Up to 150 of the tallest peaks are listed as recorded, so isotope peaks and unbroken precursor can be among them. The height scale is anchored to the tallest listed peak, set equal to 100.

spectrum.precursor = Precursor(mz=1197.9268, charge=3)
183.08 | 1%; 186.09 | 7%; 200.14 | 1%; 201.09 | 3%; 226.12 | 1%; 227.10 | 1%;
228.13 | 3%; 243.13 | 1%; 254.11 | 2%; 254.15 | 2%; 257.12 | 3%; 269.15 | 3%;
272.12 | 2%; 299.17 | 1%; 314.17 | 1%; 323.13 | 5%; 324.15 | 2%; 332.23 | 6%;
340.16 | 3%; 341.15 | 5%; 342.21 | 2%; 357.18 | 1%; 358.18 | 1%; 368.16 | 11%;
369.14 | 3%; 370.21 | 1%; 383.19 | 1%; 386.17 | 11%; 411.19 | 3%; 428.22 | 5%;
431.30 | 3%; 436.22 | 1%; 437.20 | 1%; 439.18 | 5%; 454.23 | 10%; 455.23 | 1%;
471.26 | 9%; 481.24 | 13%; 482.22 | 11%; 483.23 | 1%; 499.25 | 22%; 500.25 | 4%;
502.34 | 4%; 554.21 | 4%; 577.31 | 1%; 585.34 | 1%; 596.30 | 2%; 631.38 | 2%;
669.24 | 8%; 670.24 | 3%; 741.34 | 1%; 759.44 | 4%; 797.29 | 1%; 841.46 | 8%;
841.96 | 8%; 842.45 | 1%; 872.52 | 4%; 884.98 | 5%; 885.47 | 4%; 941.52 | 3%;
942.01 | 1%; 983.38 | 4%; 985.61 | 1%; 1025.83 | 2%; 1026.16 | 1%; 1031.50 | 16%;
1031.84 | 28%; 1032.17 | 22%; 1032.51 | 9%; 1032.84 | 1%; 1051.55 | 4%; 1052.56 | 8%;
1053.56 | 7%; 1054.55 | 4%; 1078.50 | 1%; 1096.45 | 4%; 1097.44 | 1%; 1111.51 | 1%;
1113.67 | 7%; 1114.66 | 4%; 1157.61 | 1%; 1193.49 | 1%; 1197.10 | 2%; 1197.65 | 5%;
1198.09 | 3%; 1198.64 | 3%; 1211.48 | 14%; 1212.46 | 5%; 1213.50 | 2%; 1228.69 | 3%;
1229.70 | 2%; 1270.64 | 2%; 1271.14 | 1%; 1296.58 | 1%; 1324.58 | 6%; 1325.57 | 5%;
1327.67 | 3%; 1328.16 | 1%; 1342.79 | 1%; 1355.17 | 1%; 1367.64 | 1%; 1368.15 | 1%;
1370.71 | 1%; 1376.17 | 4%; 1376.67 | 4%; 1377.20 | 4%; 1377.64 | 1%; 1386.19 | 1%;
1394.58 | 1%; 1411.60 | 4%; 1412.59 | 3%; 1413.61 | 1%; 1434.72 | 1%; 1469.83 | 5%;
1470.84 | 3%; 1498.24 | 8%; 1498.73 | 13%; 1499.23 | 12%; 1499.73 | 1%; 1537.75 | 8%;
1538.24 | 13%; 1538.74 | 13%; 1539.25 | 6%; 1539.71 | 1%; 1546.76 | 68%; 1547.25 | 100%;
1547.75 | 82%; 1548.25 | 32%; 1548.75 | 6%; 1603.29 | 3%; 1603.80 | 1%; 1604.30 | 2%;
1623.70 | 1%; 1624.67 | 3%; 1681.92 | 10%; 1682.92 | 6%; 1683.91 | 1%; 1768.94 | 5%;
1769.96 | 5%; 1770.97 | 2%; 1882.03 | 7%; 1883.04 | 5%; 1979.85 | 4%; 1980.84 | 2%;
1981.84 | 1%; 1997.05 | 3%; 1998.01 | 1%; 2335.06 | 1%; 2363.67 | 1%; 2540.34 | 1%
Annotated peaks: y(3) = 332.23, y(4) = 431.30, y(5) = 502.34, y(6) = 631.38, y(7) = 759.44, y(8) = 872.52, y(9) = 985.61, y(10) = 1113.67, y(11) = 1228.69, y(13) = 1469.83, y(15) = 1681.92, y(15)^2 = 841.46, y(16) = 1768.94, y(16)^2 = 884.98, y(17) = 1882.03, y(17)^2 = 941.52, y(18) = 1997.05, y(23)^2 = 1327.67, y(26)^2 = 1498.24, y(27)^2 = 1546.76, y(28)^2 = 1603.29, b(2) = 201.09, b(3) = 272.12, b(4) = 386.17, b(5) = 499.25, b(6) = 596.30, y(24)-H2O^2 = 1376.17, y(27)-H2O^2 = 1537.75, b(2)-H2O = 183.08, b(3)-H2O = 254.11, b(4)-H2O = 368.16, b(4)-NH3 = 369.14, b(5)-H2O = 481.24, b(5)-NH3 = 482.22, a(4) = 358.18, a(5) = 471.26, internal AN = 186.09, internal NL-CO = 200.14, internal PE = 227.10, internal NL = 228.13, internal AAN = 257.12, internal ANL = 299.17, internal PPE = 324.15, internal PDQ = 341.15, internal DQL = 357.18, internal AANL = 370.21, internal QEAV = 428.22, internal PPED = 439.18, internal PDQL = 454.23, internal PPEDD = 554.21, internal PPEDDD = 669.24, internal PDQL isotope = 455.23, b(5)-NH3 isotope = 483.23, b(5) isotope = 500.25, internal PPEDDD isotope = 670.24, y(15)^2 isotope = 841.96, y(15)^2 2nd isotope = 842.45, y(16)^2 isotope = 885.47, y(17)^2 isotope = 942.01, y(11) isotope = 1229.70, y(24)-H2O^2 isotope = 1376.67, y(13) isotope = 1470.84, y(27)-H2O^2 isotope = 1538.24, y(27)-H2O^2 2nd isotope = 1538.74, y(27)-H2O^2 3rd isotope = 1539.25, y(27)^2 isotope = 1547.25, y(27)^2 2nd isotope = 1547.75, y(27)^2 3rd isotope = 1548.25, y(28)^2 isotope = 1603.80, y(28)^2 2nd isotope = 1604.30, y(15) isotope = 1682.92, y(16) isotope = 1769.96, y(16) 2nd isotope = 1770.97, y(17) isotope = 1883.04
Putative peptide: EAANLPPEDDDQWLDLSPDQLDQLLQEAVGKK as its M+1 isotope, strong, 90%
Elemental formula: C156H244N40O57 | Monoisotopic mass: 3589.7424 Da | Protein: Protein ecdysoneless homolog (ECD, O95905) | Residues: 403-434 | Organism: Homo sapiens | Order taken from the database: E1-A2, P7-D9, D10-L14, P18-D19, Q20-L21, G30-K32

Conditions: Derived from Homo sapiens. Sample details: run type: fraction series; material: cell lysate tryptic digest; method: 2D SCX-RP UHPLC-MS/MS, long gradients; fraction: SCX 20 mM salt step. The sample was digested using trypsin. Fragmentation was done with HCD.